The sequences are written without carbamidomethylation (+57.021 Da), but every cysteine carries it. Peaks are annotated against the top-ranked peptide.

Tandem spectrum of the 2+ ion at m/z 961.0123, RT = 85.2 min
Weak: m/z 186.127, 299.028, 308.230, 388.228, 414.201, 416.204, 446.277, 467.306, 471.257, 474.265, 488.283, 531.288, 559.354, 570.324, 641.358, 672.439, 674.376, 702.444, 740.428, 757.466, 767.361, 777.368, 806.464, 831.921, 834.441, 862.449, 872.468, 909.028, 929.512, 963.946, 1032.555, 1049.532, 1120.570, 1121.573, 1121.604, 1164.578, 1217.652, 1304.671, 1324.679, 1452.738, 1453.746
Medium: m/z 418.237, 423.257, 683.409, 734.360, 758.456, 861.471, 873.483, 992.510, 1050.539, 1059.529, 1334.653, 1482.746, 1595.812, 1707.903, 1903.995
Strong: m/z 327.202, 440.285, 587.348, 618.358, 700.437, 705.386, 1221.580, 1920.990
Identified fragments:
- 186.127: a2
- 327.202: b3
- 418.237: y4
- 423.257: b4-NH3
- 440.285: b4
- 559.354: a5
- 570.324: b5-NH3
- 587.348: b5
- 618.358: y6
- 672.439: a6
- 683.409: b6-NH3
- 700.437: b6
- 705.386: y7
- 740.428: b7-NH3
- 757.466: b7
- 861.471: y9
- 929.512: b9
- 992.510: y10
- 1049.532: y11
- 1050.539: y11 isotope
- 1164.578: y12
- 1221.580: y13
- 1334.653: y14
- 1707.903: y17
Suggested sequence: NVILFLGDGMGVSTVTAAR - 0.99
Modified residues: none
Molecular formula: C84H141N23O26S
Theoretical neutral mass: 1920.0139 Da
Precursor mass error: -2.0 ppm
Intensity explained: 63%
Cleavages seen: 12 of 18
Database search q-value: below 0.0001
Measured neutral mass: 1920.010 Da
Stretches of unproven order: N1-V2, G11-V12, T14-V15, T16-R19

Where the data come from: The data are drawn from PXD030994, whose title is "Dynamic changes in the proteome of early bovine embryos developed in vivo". Sample from Bos taurus. The study follows proteome changes across preimplantation development of bovine embryos produced in vivo in superovulated, inseminated donor cows. Pools of embryos at successive stages (8-12 cell, morula, compact morula, blastocyst in these runs) were compared by label-free spectral counting, with pairwise comparisons between consecutive stages. Protein digestion was performed with trypsin. Acquisition was done on timsTOF Pro.